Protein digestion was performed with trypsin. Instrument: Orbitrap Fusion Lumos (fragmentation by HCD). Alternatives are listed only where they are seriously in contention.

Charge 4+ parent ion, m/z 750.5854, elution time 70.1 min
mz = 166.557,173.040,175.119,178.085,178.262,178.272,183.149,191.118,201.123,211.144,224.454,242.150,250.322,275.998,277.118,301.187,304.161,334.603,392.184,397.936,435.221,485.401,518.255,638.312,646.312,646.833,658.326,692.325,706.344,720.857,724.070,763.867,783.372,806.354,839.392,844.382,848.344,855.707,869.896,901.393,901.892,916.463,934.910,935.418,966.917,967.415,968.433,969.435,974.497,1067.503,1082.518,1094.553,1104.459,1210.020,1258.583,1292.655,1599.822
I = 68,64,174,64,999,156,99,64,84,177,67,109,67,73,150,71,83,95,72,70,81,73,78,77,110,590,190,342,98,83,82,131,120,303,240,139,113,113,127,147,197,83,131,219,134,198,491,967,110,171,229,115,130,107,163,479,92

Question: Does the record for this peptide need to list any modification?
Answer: Yes. Modification(s): carbamidomethylation on C12 and oxidation on M14.

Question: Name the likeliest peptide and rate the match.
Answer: DGKDYIFEVMDC(cam)SM(ox)PLIGEHQVEDR (0.98)

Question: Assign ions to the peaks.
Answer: 175.119 y1, 183.149 internal PL-CO, 211.144 internal PL, 277.118 internal FE, 392.184 internal DYI, 518.255 y4, 638.312 y11-NH3++, 646.312 y5, 646.833 y11++, 692.325 b6, 763.867 y13++, 783.372 y6, 839.392 b7, 901.393 y15++, 901.892 y15++ M+1, 934.910 y16-CH4SO++, 935.418 y16-CH4SO++ M+1, 966.917 y16++, 967.415 y16++ M+1, 968.433 b8, 969.435 y8, 1067.503 b9, 1082.518 y9, 1292.655 y11

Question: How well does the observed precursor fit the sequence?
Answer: Calculated m/z: 750.5860; error: -0.7 ppm.